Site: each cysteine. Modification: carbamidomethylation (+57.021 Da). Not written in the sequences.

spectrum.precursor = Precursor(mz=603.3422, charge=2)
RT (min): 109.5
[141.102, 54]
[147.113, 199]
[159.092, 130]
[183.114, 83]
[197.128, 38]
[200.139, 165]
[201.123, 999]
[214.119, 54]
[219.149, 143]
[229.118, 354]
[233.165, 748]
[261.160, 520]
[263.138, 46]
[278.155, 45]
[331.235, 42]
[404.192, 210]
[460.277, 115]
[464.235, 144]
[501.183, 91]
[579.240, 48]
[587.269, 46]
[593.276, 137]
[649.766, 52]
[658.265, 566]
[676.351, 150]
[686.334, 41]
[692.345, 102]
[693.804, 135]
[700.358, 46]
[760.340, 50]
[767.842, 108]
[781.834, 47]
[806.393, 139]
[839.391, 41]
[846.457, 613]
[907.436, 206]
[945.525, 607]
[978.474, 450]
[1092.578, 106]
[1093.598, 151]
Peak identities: 147.113 [y1 +K] | 331.235 [y3 +AL] | 460.277 [y4 +E] | 676.351 [y6 +TD] | 846.457 [y8 +GL] | 945.525 [y9 +V] | 261.160 [b2 +IF] | 233.165 [a2]
Call: IFVGLTDEALK
How sure: 0.99
Other contenders: none
Calculated mass: 1204.6703 Da; Precursor mass error: -0.4 ppm; Matched intensity: 37%; Bond coverage: 6 of 10; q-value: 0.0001; Source protein: Exonuclease (B9G79_03680, A0A1Z3ND36); Taxon: Bdellovibrio bacteriovorus; Stretches of unproven order: I1-F2, G4-L5, T6-D7, A9-L10

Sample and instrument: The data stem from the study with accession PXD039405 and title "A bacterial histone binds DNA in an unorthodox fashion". The enzyme used for digestion was trypsin. Which fragmentation method? HCD.